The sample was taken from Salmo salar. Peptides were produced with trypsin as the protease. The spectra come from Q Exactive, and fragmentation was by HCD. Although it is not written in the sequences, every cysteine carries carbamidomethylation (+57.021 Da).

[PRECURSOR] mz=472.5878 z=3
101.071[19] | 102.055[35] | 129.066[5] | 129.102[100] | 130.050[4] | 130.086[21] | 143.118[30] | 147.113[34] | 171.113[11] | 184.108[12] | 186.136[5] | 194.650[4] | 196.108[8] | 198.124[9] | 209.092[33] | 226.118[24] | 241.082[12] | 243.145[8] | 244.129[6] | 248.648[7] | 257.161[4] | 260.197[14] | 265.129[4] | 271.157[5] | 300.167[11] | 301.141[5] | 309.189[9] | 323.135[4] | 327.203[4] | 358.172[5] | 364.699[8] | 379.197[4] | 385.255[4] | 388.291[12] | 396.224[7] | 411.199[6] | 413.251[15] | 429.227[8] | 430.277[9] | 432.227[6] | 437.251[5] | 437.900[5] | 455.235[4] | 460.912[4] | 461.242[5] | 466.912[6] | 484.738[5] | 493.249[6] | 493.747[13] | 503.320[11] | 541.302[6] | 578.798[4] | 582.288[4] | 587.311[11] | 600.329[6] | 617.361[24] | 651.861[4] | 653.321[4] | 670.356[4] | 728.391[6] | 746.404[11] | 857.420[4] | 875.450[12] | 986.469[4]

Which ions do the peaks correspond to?
101.071 immonium Q; 102.055 immonium E; 129.102 y1-H2O; 130.086 y1-NH3; 143.118 int. GL-CO; 147.113 y1; 171.113 int. GL; 186.136 y3-NH3^2; 194.650 y3^2; 198.124 b4-H2O^2; 226.118 b2-NH3; 243.145 b2; 244.129 int. DK; 260.197 y2; 271.157 b5^2; 300.167 b3; 358.172 int. NDK; 364.699 y6-H2O^2; 385.255 a4; 388.291 y3; 396.224 b4-NH3; 413.251 b4; 429.227 y7-H2O^2; 466.912 p-NH3^3; 493.249 y8-H2O^2; 493.747 y8-NH3^2; 503.320 y4; 578.798 y10-NH3^2; 587.311 y10^2; 600.329 y5-NH3; 617.361 y5; 653.321 b6-NH3; 670.356 b6; 728.391 y6-H2O; 746.404 y6; 875.450 y7; 986.469 y8-NH3

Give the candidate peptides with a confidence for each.
NKGLQEENDKLK
Confidence: confident
Competing matches: none

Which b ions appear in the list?
b2, b3, b4, b5 and b6.

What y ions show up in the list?
y1, y2, y3, y4, y5, y6, y7 and y10.

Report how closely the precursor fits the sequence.
Theory gives m/z 472.5878; the error is then 0.0 ppm.